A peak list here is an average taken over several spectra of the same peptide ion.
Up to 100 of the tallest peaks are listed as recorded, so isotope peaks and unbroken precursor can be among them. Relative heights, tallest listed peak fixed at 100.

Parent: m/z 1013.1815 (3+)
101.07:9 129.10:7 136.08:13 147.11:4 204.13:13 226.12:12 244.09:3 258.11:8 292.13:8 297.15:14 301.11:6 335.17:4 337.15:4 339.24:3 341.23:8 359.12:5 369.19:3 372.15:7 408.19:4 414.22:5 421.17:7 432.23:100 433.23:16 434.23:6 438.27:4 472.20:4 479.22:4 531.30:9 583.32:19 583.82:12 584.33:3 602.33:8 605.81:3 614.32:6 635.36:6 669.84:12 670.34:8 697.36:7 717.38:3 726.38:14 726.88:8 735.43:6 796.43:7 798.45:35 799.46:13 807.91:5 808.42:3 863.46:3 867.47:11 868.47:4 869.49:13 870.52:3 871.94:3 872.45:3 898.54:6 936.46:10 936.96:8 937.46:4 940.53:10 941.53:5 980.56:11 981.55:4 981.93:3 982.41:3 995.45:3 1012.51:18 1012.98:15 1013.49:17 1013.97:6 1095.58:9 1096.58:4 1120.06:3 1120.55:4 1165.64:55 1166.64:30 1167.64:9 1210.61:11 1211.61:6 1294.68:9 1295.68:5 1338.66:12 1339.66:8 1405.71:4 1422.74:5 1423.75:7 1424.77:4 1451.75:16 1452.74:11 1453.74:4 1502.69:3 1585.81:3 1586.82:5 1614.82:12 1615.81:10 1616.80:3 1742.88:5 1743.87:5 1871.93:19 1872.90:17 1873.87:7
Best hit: LARPGSDVALDDQLYQ[Deamidated]EPQAAPVAVPMGK
Probability: 0.99
Formula: C133H213N35O44S; Monoisotopic mass: 3036.5226 Da; Protein: Replication restart protein DnaT (dnaT, P0A8J2); Organism: Escherichia coli; Order not fixed by the main ion series: L1-R3, P4-D7, P18-Q19, P22-V23
Peak identities:
101.07: immonium Q
129.10: y1-18
136.08: immonium Y
147.11: y1
204.13: y2
226.12: internal PQ
244.09: internal DQ
297.15: internal PQA
335.17: y3
341.23: b3
359.12: internal DDQ
414.22: y4-18
432.23: y4
433.23: y4+i
434.23: y4+2i
472.20: internal LDDQ
531.30: y5
583.32: y12^2
583.82: y12^2+i
584.33: y12^2+2i
602.33: y6
605.81: b12^2
669.84: b13^2
670.34: b13^2+i
697.36: b7
717.38: b14-18^2
726.38: b14^2
726.88: b14^2+i
796.43: b8
798.45: y8
799.46: y8+i
807.91: b15^2
808.42: b15^2+i
867.47: b9
868.47: b9+i
869.49: y9
940.53: y10
941.53: y10+i
980.56: b10
981.55: b10+i
1095.58: b11
1096.58: b11+i
1165.64: y12
1166.64: y12+i
1167.64: y12+2i
1210.61: b12
1211.61: b12+i
1294.68: y13
1295.68: y13+i
1338.66: b13
1339.66: b13+i
1405.71: y14-18
1423.75: a14
1424.77: a14+i
1451.75: b14
1452.74: b14+i
1453.74: b14+2i
1586.82: a15
1614.82: b15
1615.81: b15+i
1616.80: b15+2i
1872.90: b17

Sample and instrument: The sample is from Escherichia coli. Fragmentation was carried out by HCD.